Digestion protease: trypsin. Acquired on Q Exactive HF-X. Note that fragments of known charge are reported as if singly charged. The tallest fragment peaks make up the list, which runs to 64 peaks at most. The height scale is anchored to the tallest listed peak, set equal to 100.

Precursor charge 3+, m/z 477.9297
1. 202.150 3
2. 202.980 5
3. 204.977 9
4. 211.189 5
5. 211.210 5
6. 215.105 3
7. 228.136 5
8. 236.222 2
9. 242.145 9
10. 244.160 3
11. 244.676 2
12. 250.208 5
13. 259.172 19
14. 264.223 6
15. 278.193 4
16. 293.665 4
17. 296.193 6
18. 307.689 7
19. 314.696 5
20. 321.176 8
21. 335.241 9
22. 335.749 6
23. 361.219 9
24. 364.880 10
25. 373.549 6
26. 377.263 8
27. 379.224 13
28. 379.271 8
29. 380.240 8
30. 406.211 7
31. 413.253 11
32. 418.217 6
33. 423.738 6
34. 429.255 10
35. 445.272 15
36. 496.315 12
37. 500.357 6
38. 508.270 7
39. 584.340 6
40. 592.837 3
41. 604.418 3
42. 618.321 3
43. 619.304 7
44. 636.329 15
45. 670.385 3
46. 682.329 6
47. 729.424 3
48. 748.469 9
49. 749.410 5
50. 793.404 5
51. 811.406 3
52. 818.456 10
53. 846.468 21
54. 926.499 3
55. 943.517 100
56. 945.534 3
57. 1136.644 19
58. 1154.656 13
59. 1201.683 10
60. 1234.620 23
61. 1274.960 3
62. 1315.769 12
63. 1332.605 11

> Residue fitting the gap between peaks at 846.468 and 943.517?
The residue mass of proline (P) is 97.053, which matches the gap of 97.049.

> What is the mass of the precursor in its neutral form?
1430.767 Da, where the mass equals 3 times (m/z − 1.00728).

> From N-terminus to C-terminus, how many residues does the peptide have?
Length: 12 residues.

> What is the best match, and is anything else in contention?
{"K[+4.0251]S[+79.9663]GK[+4.0251]PPLQNNEK[+4.0251]": 0.99}

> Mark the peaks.
- y4, 508.270
- y5, 636.329
- y6, 749.410
- y7, 846.468
- y7^2, 423.738
- y8, 943.517
- b5^2, 293.665
- y5-H2O, 618.321
- y5-NH3, 619.304
- y8-NH3, 926.499
- y11-H3PO4, 1201.683
- b2-H3PO4, 202.150
- b3-H3PO4, 259.172
- b5-H3PO4^2, 244.676
- precursor-H3PO4^3, 445.272

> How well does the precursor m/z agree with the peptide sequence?
The theoretical m/z is 477.9297, which gives an error of 0.0 ppm.